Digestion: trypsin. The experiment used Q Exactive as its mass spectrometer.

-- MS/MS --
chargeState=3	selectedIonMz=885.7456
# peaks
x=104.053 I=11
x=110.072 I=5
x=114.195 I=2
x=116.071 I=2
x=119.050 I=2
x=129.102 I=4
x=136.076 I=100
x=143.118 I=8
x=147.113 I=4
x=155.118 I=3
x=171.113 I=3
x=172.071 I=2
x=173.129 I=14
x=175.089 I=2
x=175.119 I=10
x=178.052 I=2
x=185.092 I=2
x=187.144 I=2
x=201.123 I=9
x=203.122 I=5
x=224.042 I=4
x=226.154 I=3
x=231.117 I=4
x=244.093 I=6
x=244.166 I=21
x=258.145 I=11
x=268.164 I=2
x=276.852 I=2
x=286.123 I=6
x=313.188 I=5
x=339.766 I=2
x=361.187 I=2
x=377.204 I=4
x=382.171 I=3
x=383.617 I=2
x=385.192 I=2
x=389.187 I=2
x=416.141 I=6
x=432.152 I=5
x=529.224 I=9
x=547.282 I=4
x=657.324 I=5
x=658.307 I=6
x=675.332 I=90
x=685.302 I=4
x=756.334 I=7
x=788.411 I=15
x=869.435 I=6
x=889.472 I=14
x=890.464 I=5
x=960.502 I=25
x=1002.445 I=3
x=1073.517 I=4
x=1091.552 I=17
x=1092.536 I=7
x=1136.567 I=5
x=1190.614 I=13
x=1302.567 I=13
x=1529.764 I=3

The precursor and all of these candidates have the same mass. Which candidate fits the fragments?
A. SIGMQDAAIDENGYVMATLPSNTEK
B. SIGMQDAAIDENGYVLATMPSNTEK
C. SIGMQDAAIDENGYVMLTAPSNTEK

A, i.e. SIGMQDAAIDENGYVMATLPSNTEK. The number of matched b and y ions is 13 for A, 10 for B and 11 for C.

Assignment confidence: 99%
Labelled peaks:
147.113 y1
377.204 y3
675.332 y6
788.411 y7
889.472 y8
960.502 y9
1091.552 y10
1190.614 y11
201.123 b2
258.145 b3
389.187 b4
1002.445 b10
1302.567 b13
129.102 y1-H2O
657.324 y6-H2O
658.307 y6-NH3
1073.517 y10-H2O
685.302 b7-H2O
756.334 b8-H2O
173.129 a2
143.118 int. IG-CO
171.113 int. IG
172.071 int. NG
185.092 int. PS
203.122 int. VM-CO
231.117 int. VM
244.093 int. QD
416.141 int. DENG
529.224 int. PSNTE
104.053 M immonium
136.076 Y immonium